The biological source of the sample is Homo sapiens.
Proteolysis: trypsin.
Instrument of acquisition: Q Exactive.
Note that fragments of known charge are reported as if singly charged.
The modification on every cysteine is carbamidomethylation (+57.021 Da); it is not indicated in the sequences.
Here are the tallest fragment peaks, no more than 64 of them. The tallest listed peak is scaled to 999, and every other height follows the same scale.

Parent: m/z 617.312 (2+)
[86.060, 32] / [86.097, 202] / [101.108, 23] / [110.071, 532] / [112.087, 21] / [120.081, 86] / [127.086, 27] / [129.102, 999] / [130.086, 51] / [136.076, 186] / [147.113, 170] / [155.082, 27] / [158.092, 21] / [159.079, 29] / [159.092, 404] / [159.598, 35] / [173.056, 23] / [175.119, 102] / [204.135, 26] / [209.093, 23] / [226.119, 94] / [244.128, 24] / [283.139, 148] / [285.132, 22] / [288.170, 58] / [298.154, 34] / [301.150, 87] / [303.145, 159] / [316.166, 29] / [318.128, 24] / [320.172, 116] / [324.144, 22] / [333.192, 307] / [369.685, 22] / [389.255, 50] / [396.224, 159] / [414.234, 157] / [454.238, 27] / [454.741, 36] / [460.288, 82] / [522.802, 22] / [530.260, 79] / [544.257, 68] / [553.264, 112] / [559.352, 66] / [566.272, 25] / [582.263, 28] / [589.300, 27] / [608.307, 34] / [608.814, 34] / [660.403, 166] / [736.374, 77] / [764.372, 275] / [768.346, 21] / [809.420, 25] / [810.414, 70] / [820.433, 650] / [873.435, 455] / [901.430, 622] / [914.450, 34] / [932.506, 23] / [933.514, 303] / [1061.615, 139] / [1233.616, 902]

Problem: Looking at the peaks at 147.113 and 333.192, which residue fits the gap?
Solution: With a residue mass of 186.079, tryptophan (W) matches the gap of 186.079.

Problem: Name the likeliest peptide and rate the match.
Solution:
#1 YRPAEFHWK | fairly confident

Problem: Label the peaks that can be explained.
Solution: 147.11 y1; 333.19 y2; 914.45 y7; 320.17 b2; 764.37 b6; 901.43 b7; 544.26 b8++; 129.10 y1-H2O; 130.09 y1-NH3; 316.17 y2-NH3; 303.15 b2-NH3; 736.37 a6; 873.44 a7; 608.31 parent-H2O++; 1233.62 parent; 454.24 int. RPAE; 582.26 int. PAEFH; 768.35 int. PAEFHW; 101.11 K immonium; 110.07 H immonium; 112.09 R-NH3 immonium; 120.08 F immonium; 136.08 Y immonium; 159.09 W immonium; 608.81 parent-H2O++ 13C

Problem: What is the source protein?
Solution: Calsyntenin-1 (CLSTN1, O94985), residues 441 to 449.

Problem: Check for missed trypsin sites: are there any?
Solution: No missed sites.